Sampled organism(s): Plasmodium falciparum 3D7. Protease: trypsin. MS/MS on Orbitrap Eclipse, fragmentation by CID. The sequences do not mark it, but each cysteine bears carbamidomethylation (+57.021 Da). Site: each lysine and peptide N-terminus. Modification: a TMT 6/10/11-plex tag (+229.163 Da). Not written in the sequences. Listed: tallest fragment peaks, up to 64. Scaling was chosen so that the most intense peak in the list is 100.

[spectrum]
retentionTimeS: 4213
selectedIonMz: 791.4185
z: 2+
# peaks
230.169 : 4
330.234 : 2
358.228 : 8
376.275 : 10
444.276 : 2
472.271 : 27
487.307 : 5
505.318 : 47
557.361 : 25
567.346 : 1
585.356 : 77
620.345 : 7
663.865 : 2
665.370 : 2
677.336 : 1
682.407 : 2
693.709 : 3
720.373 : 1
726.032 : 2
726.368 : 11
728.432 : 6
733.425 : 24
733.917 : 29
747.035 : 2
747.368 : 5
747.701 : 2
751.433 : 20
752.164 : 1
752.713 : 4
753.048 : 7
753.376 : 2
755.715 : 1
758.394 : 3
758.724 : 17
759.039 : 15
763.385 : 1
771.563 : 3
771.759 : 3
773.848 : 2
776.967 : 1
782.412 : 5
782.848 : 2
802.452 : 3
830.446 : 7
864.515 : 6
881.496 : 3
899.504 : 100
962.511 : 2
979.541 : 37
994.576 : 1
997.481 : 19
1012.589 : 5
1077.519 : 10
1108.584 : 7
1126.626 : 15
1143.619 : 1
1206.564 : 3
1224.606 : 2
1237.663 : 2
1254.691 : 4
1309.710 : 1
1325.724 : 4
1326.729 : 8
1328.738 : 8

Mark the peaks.
cleaved tag 230.169, a1 330.234, b1 358.228, y1 376.275, a2 444.276, b2 472.271, y2-H2O 487.307, y2 505.318, a3 557.361, b3-H2O 567.346, b3 585.356, y3 620.345, b4 682.407, y4 733.425, b5-H3PO4 751.433, precursor-H2O(2+) 782.412, y5-H3PO4 802.452, b6-H3PO4 864.515, y6-H3PO4 899.504, b7-H3PO4 979.541, y6 997.481, y7-H3PO4 1012.589, b7 1077.519, b8-H3PO4 1108.584, y8-H3PO4 1126.626, b8 1206.564, y8 1224.606

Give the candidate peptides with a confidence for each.
- QNIPS(+79.97)IDEK: 0.99

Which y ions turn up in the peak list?
y1, y2, y3, y4, y6 and y8.